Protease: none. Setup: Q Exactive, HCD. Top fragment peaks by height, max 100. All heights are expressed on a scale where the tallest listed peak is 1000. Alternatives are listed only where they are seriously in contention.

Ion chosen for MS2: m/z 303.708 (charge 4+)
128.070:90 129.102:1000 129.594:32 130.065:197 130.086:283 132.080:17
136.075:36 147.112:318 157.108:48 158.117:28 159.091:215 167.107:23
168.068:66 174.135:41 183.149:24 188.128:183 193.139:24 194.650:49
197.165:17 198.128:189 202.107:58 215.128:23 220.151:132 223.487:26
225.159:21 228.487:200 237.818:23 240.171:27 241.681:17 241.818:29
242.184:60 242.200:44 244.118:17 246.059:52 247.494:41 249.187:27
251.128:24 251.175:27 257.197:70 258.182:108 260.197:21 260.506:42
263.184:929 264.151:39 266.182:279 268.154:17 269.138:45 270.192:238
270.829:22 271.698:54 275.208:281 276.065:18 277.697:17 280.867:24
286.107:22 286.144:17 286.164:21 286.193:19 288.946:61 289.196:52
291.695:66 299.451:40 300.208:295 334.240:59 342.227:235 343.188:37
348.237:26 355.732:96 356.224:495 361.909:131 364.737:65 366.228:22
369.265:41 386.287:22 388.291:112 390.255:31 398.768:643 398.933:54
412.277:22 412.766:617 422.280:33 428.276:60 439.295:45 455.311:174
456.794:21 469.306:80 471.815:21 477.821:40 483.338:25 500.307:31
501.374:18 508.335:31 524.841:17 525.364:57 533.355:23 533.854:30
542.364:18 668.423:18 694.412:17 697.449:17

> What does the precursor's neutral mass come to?
First m/z − 1.00728, then × 4: 1210.803 Da.

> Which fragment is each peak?
y1 at 147.11 | y2 at 275.21 | y3 at 388.29 | y3(2+) at 194.65 | y4 at 501.37 | y6(2+) at 422.28 | y7(2+) at 471.82 | b2 at 270.19 | b3 at 369.27 | b4 at 525.36 | b4(2+) at 263.18 | b5(2+) at 356.22 | b5(3+) at 237.82 | b6(2+) at 412.77 | b7(2+) at 469.31 | b8(2+) at 533.36 | y1-18 at 129.10 | y1-17 at 130.09 | y2-18 at 257.20 | y2-17 at 258.18 | y2-17(2+) at 129.59 | b4-17 at 508.34 | b5-17 at 694.41 | b8-17(2+) at 524.84 | a2 at 242.20 | parent-17(4+) at 299.45 | int LK at 242.18 | int RW at 343.19 | immonium W at 159.09 | b8(2+) iso1 at 533.85

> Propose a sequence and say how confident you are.
RLVRWLLKK
Confidence: 99%

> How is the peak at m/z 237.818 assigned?
The peak at m/z 237.818 is b5(3+): the first 5 residues (RLVRW), charge 3+.

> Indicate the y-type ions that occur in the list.
y1, y2, y3, y4, y6 and y7.

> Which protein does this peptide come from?
Sterol regulatory element-binding protein 2 (SREBF2, Q12772), residues 632 to 640.